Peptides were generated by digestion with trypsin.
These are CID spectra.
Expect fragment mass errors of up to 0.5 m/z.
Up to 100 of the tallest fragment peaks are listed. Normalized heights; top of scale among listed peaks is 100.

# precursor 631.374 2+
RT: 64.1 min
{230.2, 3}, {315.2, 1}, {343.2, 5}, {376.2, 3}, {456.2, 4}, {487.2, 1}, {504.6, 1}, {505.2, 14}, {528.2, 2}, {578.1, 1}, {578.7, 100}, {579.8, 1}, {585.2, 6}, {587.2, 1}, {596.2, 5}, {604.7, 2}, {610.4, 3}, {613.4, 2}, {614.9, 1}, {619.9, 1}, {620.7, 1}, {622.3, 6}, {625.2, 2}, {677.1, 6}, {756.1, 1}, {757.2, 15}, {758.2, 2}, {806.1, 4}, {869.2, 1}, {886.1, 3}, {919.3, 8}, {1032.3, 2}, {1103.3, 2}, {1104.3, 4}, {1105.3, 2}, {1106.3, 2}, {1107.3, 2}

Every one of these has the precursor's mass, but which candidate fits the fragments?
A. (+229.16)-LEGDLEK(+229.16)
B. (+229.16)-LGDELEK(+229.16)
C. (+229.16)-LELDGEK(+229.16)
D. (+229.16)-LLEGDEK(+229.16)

D fits best.

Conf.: 99%
Marked peaks: 757.2 (b5); 505.2 (y2); 919.3 (y6); 677.1 (y4); 622.3 (parent-H2O++); 585.2 (b3); 343.2 (b1); 456.2 (b2); 806.1 (y5); 376.2 (y1); 886.1 (b6); 625.2 (b4-NH3); 758.2 (b5 isotope)